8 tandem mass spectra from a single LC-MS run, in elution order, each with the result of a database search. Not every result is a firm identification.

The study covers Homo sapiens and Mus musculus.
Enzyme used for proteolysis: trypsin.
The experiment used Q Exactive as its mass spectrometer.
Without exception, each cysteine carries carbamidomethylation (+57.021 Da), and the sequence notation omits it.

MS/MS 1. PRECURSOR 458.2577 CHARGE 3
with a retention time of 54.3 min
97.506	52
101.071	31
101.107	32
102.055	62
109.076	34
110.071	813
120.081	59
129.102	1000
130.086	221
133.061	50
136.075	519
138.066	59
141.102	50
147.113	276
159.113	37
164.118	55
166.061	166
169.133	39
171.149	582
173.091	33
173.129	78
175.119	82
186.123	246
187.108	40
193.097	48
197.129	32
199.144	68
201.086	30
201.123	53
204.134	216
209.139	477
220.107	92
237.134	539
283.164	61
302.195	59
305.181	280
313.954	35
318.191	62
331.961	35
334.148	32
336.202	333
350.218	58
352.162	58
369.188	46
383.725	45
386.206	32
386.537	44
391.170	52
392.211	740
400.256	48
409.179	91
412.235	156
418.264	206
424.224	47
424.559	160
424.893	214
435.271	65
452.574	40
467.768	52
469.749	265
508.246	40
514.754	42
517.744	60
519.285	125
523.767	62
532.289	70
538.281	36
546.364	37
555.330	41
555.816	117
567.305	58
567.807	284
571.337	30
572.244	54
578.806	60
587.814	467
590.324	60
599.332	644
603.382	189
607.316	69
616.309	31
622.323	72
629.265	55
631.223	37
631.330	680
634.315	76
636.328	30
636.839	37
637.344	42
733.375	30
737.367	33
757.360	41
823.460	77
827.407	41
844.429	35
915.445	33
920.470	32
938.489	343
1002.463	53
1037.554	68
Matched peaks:
- 101.107: K immonium
- 110.071: H immonium
- 129.102: y1-H2O
- 130.086: y1-NH3
- 136.075: Y immonium
- 147.113: y1
- 171.149: a2
- 186.123: y2-H2O
- 187.108: y2-NH3
- 199.144: b2
- 201.123: y4-NH3++
- 204.134: y2
- 209.139: int(VH-CO)
- 237.134: int(VH)
- 302.195: y6++
- 305.181: y3
- 318.191: b3-H2O
- 336.202: b3
- 352.162: int(HVN[+0.9840])
- 383.725: y7++
- 392.211: y11+++
- 400.256: y4-H2O
- 409.179: int(HVN[+0.9840]G)
- 412.235: y8++
- 418.264: y4
- 435.271: b4
- 469.749: y9++
- 519.285: y10++
- 532.289: b5-H2O
- 546.364: y5
- 578.806: y11-H2O++
- 587.814: y11++
- 603.382: y6
- 607.316: b6
- 637.344: y12++
- 823.460: y8
- 827.407: b8
- 920.470: y9-H2O
- 938.489: y9
- 1037.554: y10
Leading candidate: VVHVN[+0.9840]GYGKITGK (prob. 0.99)
Molecular formula: C62H101N17O18 | Mass error: +0.2 ppm | Observed mass: 1371.751 Da | Residues the ladder does not order: none

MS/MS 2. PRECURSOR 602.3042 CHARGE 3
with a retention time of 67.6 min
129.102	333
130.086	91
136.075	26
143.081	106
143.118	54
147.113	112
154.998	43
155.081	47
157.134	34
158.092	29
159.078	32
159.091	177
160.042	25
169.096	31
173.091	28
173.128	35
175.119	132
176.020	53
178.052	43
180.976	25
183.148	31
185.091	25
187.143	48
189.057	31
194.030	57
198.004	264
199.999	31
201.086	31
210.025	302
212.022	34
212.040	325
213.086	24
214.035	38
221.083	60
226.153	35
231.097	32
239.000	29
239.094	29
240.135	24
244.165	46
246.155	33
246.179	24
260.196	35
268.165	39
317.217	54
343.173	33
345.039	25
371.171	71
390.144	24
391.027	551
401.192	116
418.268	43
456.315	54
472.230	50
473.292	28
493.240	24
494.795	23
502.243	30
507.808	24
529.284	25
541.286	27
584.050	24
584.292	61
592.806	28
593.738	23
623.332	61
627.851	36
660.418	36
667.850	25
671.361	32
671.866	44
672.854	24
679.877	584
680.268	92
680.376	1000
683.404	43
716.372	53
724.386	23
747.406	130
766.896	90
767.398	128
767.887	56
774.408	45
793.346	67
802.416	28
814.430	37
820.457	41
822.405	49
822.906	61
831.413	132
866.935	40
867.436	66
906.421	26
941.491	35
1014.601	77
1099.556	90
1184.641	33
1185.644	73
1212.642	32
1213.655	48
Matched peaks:
- 129.102: y1-H2O
- 130.086: y1-NH3
- 143.081: b2
- 147.113: y1
- 226.153: y2-H2O
- 244.165: y2
- 507.808: y8++
- 660.418: y5
- 716.372: y11++
- 766.896: y12++
- 767.398: y12++ M+1
- 822.405: y13-H2O++
- 822.906: y13-NH3++
- 831.413: y13++
- 866.935: y14++
- 867.436: y14++ M+1
- 1014.601: y8
Leading candidate: AAETCQEPKEFRLPK isolated at M+1 (prob. 0.90)
Molecular formula: C78H126N22O25S | Observed mass: 1803.891 Da (M+1 peak) | Residues the ladder does not order: C5-E7, P8-E10, F11-L13

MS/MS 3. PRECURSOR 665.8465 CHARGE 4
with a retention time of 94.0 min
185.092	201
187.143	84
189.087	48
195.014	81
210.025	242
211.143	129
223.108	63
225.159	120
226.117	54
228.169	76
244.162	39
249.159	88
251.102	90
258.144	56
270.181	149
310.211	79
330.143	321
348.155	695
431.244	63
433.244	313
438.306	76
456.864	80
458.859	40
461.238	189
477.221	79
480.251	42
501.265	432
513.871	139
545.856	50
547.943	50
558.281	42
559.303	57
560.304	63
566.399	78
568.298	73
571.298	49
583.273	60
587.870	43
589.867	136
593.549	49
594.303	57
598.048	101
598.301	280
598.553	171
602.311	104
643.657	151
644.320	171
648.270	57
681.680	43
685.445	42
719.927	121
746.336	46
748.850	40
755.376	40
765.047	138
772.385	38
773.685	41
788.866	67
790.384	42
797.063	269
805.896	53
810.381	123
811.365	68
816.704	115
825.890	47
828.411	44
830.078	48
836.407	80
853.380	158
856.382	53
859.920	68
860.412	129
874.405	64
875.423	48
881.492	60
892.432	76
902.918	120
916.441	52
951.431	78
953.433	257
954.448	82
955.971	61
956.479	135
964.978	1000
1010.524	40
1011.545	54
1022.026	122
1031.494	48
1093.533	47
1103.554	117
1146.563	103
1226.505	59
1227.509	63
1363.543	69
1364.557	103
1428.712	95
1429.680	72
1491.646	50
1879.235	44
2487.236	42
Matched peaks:
- 258.144: y2-H2O
- 270.181: b3
- 310.211: int(PLV)
- 330.143: int(PSY-H2O)
- 348.155: int(PSY)
- 438.306: int(PLVK)
- 461.238: int(PSYI)
- 501.265: y4
- 566.399: int(PLVKK)
- 598.048: y20++++
- 598.301: y20++++ M+1
- 598.553: y20++++ M+2
- 602.311: y5
- 643.657: y16+++
- 746.336: y12++
- 797.063: y20+++
- 810.381: y13++
- 830.078: y21+++
- 836.407: y7
- 859.920: y14++
- 916.441: y15++
- 951.431: y8
- 955.971: y16-H2O++
- 956.479: y16-NH3++
- 964.978: y16++
- 1146.563: y19++
- 1226.505: y10
- 1227.509: y10 M+1
- 1363.543: y11
- 1364.557: y11 M+1
- 1491.646: y12
Leading candidate: AVVPSYIPLVKKHCDDSFTPQEK isolated at M+2 (prob. 0.99)
Molecular formula: C120H188N30O36S | Observed mass: 2659.357 Da (M+2 peak) | Residues the ladder does not order: A1-V2, S5-I7, C14-D15, S17-F18, P20-K23

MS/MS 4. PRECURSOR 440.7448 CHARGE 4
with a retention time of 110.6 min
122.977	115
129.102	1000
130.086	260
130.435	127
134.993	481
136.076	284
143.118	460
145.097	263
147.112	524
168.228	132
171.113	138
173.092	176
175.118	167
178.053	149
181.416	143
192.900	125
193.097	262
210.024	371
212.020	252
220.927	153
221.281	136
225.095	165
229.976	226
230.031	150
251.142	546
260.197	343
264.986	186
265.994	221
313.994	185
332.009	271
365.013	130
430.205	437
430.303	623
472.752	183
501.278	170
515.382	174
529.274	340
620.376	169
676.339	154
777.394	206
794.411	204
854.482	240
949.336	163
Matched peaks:
- 129.102: y1-H2O
- 130.086: y1-NH3
- 136.076: Y immonium
- 147.112: y1
- 260.197: y2
- 430.205: b4
- 430.303: y4
- 472.752: b9-H2O++
- 501.278: a5
- 529.274: b5
- 676.339: b6
- 777.394: b7
- 854.482: y8
Leading candidate: SARDVFTKGYGFGLIK isolated at M+1 (prob. 0.99)
Molecular formula: C82H127N21O22 | Observed mass: 1758.950 Da (M+1 peak) | Residues the ladder does not order: S1-D4, G9-F12, G13-L14

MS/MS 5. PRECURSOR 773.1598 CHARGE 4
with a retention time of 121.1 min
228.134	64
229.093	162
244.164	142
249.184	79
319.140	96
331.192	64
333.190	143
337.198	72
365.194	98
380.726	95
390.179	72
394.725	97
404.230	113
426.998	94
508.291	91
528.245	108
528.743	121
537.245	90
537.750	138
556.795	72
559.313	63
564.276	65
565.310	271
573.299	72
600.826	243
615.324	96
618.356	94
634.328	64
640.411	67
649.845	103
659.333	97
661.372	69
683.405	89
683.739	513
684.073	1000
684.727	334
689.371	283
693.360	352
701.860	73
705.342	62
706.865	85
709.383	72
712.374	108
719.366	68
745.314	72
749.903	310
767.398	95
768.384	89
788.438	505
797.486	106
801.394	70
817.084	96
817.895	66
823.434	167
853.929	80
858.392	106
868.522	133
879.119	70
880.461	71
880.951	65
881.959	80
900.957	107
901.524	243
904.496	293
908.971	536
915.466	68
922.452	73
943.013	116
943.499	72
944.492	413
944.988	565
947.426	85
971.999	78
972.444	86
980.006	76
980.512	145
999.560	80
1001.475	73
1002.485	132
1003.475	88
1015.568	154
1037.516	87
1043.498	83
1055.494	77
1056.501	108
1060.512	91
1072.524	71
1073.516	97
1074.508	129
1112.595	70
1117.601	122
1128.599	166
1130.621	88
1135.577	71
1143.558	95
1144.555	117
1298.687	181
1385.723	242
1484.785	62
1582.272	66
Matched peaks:
- 228.134: b3
- 319.140: int(GNF)
- 333.190: y2
- 337.198: a4
- 365.194: b4
- 390.179: int(AGNF)
- 394.725: b8++
- 404.230: y3
- 508.291: b10++
- 556.795: b11-NH3++
- 565.310: b11++
- 600.826: b12++
- 615.324: y5
- 649.845: y11++
- 689.371: b7
- 693.360: y12++
- 749.903: y13++
- 767.398: y21+++
- 788.438: b8
- 823.434: y14++
- 880.461: y15++
- 901.524: b9
- 908.971: y16++
- 944.492: y17++
- 944.988: y17++ M+1
- 980.006: y18++
- 980.512: y18++ M+1
- 1015.568: b10
- 1112.595: b11-NH3
- 1298.687: y11
- 1385.723: y12
Leading candidate: VAGHPNIVINNAAGNFISPTERLSPNAWK isolated at M+2 (prob. 0.99)
Molecular formula: C138H215N41O40 | Observed mass: 3088.610 Da (M+2 peak) | Residues the ladder does not order: V1-G3, P5-I7, P19-S24, P25-N26, W28-K29

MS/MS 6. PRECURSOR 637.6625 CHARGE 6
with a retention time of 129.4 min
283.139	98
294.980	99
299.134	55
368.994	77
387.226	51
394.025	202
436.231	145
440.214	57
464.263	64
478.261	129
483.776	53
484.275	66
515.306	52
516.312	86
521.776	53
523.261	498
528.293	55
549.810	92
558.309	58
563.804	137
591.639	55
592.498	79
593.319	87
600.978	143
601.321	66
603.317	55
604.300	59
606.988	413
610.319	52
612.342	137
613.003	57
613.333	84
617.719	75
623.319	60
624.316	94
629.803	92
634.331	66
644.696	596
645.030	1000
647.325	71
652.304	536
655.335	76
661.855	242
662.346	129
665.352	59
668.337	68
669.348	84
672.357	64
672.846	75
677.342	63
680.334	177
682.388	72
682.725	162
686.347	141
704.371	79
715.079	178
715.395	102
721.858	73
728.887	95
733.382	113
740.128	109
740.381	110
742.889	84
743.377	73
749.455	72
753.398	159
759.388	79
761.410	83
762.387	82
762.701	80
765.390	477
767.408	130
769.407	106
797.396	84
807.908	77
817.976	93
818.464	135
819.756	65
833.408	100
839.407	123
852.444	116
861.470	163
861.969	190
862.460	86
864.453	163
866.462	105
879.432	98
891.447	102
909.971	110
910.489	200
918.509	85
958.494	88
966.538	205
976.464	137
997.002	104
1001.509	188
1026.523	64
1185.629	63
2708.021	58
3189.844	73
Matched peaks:
- 283.139: int(PGQ)
- 299.134: int(SPGG)
- 436.231: y4
- 523.261: y5
- 593.319: y11++
- 606.988: y18+++
- 629.803: b11++
- 652.304: y6
- 661.855: y12++
- 677.342: b12-H2O++
- 686.347: b12++
- 765.390: y7
- 807.908: b14++
- 833.408: b24+++
- 839.407: b7
- 852.444: y17-H2O++
- 861.470: y17++
- 861.969: y17++ M+1
- 864.453: y8
- 909.971: y18++
- 976.464: b8
- 997.002: y20++
- 1001.509: y9
- 1185.629: y11
Leading candidate: MLLHSEQHPGQLKDNVSSPGGATIHALHVLESGGFR isolated at M+1 (prob. 0.90)
Molecular formula: C166H263N51O51S | Observed mass: 3819.931 Da (M+1 peak) | Residues the ladder does not order: M1-Q7, P9-Q11, K13-D14, N15-V16, G20-I24, A26-L27, G33-R36

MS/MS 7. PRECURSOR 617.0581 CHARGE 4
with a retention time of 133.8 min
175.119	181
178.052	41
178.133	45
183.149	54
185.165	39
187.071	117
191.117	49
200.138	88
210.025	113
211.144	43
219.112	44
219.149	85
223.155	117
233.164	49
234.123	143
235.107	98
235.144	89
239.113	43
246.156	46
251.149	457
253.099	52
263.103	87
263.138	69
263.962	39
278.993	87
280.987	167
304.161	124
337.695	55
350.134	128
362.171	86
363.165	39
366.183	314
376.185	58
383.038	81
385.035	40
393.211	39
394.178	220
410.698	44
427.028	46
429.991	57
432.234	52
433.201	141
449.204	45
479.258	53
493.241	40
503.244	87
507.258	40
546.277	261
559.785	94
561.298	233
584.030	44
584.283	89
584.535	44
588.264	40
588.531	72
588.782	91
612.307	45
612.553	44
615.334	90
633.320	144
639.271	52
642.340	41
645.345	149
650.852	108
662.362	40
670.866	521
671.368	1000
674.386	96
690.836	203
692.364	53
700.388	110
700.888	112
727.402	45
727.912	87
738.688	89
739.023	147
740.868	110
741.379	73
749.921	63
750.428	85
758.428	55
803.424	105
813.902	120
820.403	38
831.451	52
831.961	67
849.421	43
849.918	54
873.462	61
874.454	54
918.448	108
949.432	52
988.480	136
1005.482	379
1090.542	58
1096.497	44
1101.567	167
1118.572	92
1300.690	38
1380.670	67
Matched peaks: no ion series assigned
Leading candidate: none found
Observed mass: 2464.203 Da

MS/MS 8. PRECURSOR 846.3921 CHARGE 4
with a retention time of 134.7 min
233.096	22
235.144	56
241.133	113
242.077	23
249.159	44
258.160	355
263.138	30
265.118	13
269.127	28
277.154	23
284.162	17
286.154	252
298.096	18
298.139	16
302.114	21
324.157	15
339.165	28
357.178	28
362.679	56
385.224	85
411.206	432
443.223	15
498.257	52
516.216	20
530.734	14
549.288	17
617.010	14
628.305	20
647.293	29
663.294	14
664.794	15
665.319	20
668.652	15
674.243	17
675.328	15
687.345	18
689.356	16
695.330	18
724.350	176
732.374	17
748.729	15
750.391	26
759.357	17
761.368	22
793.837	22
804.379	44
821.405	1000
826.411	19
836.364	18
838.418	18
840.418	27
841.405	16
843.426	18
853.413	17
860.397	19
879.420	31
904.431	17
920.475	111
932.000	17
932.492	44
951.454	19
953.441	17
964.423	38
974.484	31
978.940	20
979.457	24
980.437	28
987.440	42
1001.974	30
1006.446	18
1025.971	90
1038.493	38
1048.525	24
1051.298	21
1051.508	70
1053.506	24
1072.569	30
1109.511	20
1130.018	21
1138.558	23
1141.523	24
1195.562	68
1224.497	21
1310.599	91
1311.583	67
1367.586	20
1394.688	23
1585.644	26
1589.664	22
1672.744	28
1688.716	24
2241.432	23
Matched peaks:
- 235.144: int(VY-CO)
- 258.160: a2
- 263.138: int(VY)
- 265.118: int(YT)
- 286.154: b2
- 302.114: int(WD)
- 324.157: int(PPE)
- 362.679: y5++
- 385.224: b3
- 411.206: y6++
- 498.257: y3
- 647.293: y11-NH3++
- 724.350: y5
- 732.374: b6-H2O
- 750.391: b6
- 804.379: y6-NH3
- 821.405: y6
- 879.420: b7
- 920.475: y7
- 978.940: b16-NH3++
- 987.440: b16++
- 1051.508: y8
- 1130.018: y19++
- 1138.558: y9
- 1195.562: y10
- 1310.599: y11
- 1367.586: y23++
- 1672.744: b14
Leading candidate: WVVYTTEMNGKN[+0.9840]TFWDVDGSMVPPEWHR (prob. 0.55) or WVVYTTEMN[+0.9840]GKNTFWDVDGSMVPPEWHR (prob. 0.25) or WVVYTTEMNGKNTFWDVDGSMVPPEWHR isolated at M+1 (prob. 0.10)
Observed mass: 3381.539 Da